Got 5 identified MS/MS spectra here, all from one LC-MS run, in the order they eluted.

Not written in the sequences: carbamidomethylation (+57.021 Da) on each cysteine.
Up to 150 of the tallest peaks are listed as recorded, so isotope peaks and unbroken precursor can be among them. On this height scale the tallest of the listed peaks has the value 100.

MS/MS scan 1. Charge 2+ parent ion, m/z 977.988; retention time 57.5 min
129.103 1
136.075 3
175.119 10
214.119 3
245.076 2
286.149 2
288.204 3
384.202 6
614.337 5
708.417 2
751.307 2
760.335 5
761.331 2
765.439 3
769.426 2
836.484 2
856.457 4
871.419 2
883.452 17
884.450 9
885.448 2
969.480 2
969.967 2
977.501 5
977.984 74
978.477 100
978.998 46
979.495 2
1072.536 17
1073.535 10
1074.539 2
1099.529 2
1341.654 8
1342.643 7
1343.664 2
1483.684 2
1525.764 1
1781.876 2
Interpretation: VNPFRPGDSESPVAAGAQR, fairly high
Protein's organism: Rattus norvegicus
What each peak is: 978.477 precursor++ isotope, 977.984 precursor++, 883.452 b8, 1072.536 y11, 175.119 y1, 1073.535 y11 isotope, 884.450 b8 isotope, 1341.654 y14, 614.337 b5, 856.457 y9, 214.119 b2, 286.149 y2-NH3, 1074.539 y11 2nd isotope, 1099.529 b10, 969.480 precursor-NH3++, 885.448 b8 2nd isotope, 769.426 y8, 871.419 y17++

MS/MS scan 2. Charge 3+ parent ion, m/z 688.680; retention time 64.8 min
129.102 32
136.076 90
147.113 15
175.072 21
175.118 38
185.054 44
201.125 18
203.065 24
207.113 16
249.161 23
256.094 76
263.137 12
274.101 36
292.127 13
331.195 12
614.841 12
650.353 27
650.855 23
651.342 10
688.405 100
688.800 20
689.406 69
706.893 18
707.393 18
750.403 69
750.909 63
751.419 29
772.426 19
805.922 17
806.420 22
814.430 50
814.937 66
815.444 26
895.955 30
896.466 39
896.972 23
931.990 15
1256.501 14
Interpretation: DSAYQSIAHYRPISNVSR, high
Protein's organism: Rattus norvegicus
What each peak is: 136.076 Imm-Y, 256.094 b3-H2O, 750.403 y13++, 814.937 y14++ isotope, 750.909 y13++ isotope, 814.430 y14++, 185.054 b2-H2O, 175.118 y1, 274.101 b3, 895.955 y15++, 650.353 y11++, 815.444 y14++ 2nd isotope, 203.065 b2, 650.855 y11++ isotope, 806.420 y14-NH3++ isotope, 175.072 a2, 772.426 y7, 706.893 y12++, 707.393 y12++ isotope, 805.922 y14-NH3++, 292.127 int YQ

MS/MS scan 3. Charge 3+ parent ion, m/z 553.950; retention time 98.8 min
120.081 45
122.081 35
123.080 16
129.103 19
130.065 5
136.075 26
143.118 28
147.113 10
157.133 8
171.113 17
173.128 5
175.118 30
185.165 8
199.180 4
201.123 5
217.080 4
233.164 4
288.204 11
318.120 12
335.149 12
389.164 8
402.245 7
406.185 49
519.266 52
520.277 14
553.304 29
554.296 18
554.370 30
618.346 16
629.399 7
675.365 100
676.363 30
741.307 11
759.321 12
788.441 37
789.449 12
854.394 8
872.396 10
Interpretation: GLGTDEDAIIGVLACR, high
Protein's organism: Rattus norvegicus
What each peak is: 675.365 y6, 519.266 y4, 406.185 y3, 788.441 y7, 676.363 y6 isotope, 175.118 y1, 143.118 a2, 171.113 b2, 618.346 y5, 318.120 y2-NH3, 335.149 y2, 789.449 y7 isotope, 759.321 b8, 741.307 b8-H2O, 872.396 b9, 854.394 b9-H2O, 389.164 y3-NH3, 217.080 int TD

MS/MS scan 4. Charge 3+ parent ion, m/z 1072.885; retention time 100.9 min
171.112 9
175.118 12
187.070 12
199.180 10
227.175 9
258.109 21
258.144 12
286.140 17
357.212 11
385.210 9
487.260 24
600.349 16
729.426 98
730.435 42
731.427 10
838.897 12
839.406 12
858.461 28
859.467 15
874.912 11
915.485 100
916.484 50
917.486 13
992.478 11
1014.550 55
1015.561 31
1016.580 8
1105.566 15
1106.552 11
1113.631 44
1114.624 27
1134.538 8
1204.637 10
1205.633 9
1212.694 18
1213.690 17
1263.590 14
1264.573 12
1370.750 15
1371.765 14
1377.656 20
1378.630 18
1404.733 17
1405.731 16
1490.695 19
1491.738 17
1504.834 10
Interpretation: ILTVEDHYYEGGIGEAVSAVVVGEPGVTVTR, fairly high
Protein's organism: Rattus norvegicus
What each peak is: 915.485 y9, 729.426 y7, 1014.550 y10, 916.484 y9 isotope, 1113.631 y11, 730.435 y7 isotope, 1015.561 y10 isotope, 858.461 y8, 258.109 int GEA, 1377.656 b12, 1490.695 b13, 1212.694 y12, 1213.690 y12 isotope, 1370.750 y14, 859.467 y8 isotope, 1371.765 y14 isotope, 1263.590 b10, 917.486 y9 2nd isotope, 258.144 int AVS, 839.406 b15++ isotope, 187.070 int EG, 175.118 y1, 838.897 b15++, 357.212 int VSAV, 1106.552 a9, 199.180 a2, 227.175 b2, 1134.538 b9
Probably mixed in: GIDVQQVSLVINYDLPTNR [z=2] - 171.112 b2, 286.140 b3, 385.210 b4, 487.260 y4, 600.349 y5, 992.478 y8, 1105.566 y9, 1204.637 y10

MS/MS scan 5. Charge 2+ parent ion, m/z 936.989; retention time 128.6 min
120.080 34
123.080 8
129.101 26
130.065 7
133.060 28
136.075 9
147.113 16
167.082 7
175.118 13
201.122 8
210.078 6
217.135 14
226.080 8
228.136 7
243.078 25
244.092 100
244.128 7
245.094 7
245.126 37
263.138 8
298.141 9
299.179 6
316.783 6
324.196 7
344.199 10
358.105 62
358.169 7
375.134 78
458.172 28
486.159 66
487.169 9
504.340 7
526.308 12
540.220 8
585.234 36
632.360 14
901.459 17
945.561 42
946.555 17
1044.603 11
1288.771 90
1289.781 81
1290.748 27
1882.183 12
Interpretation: (pyro)-QMDQVPFVSLIEDLKK, fairly high
Protein's organism: Rattus norvegicus
What each peak is: 244.092 int DQ, 1288.771 y11, 1289.781 y11 isotope, 375.134 int MDQ, 486.159 b4, 358.105 b3, 945.561 y8, 245.126 int PF, 585.234 b5, 120.080 Imm-F, 458.172 a4, 129.101 y1-H2O, 243.078 b2, 147.113 y1, 632.360 y5, 217.135 int PF-CO, 344.199 int VPF, 201.122 int SL, 228.136 int QV, 245.094 int DQ isotope

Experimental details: The sample derives from Rattus norvegicus. Conditions of this sample: material: neonatal cardiomyocyte and sympathetic neuron co-culture cells; treatment: co-culture with sympathetic stellate neurons. Enzyme used for proteolysis: trypsin. The data come from Q Exactive.